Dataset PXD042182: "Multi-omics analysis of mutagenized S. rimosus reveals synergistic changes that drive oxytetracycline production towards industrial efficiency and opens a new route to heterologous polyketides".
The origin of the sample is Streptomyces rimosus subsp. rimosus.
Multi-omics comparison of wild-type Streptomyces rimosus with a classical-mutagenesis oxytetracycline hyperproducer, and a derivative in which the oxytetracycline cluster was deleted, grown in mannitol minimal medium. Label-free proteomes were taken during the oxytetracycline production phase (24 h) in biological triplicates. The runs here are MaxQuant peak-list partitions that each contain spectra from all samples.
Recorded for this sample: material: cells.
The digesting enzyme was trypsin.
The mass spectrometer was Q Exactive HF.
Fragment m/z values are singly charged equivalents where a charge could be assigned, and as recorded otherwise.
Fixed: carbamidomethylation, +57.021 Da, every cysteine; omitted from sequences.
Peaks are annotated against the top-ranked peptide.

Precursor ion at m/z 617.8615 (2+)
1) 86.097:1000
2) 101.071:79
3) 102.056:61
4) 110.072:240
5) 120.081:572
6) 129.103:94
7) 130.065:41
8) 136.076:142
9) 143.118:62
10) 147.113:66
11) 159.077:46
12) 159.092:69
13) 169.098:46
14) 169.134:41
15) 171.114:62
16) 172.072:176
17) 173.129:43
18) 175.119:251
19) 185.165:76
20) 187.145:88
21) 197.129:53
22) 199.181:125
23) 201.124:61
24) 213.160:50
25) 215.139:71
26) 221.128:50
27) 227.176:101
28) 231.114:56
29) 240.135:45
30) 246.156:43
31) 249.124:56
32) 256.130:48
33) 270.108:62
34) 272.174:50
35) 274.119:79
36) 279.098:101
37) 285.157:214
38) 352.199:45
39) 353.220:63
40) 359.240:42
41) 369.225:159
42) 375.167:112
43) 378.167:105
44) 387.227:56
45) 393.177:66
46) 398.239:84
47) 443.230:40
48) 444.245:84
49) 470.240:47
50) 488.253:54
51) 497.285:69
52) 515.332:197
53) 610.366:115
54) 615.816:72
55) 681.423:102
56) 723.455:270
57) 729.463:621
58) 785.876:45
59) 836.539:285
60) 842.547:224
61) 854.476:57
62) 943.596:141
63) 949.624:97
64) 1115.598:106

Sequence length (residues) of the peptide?
It has 12 residues.

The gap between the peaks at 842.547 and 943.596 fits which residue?
Observed difference: 101.049. Matching residue: threonine (T). Residue mass: 101.048.

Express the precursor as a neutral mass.
Multiplying (m/z − 1.00728) by 2 gives a neutral mass of 1233.708 Da.

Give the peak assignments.
y(1) +R = 175.119; y(2) +A = 246.156; y(3) +L = 359.240; y(5) +GV = 515.332; y(7) +IT = 729.463; y(8) +L = 842.547; y(9) +T = 943.596; b(4) = 393.177; b(3)-H2O = 274.119; b(4)-H2O = 375.167; b(5)-H2O = 488.253; internal-TG = 159.077; internal-VL-CO = 185.165; internal-TL-CO = 187.145; internal-TL-H2O = 197.129; internal-LI-CO = 199.181; internal-VL = 213.160; internal-TL = 215.139; internal-FT-CO = 221.128; internal-LI = 227.176; internal-FT-H2O = 231.114; internal-FT = 249.124; L/I immonium = 86.097; F immonium = 120.081

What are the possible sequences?
GSFTLITGVLAR
Match confidence: near certain
Competing matches: n/a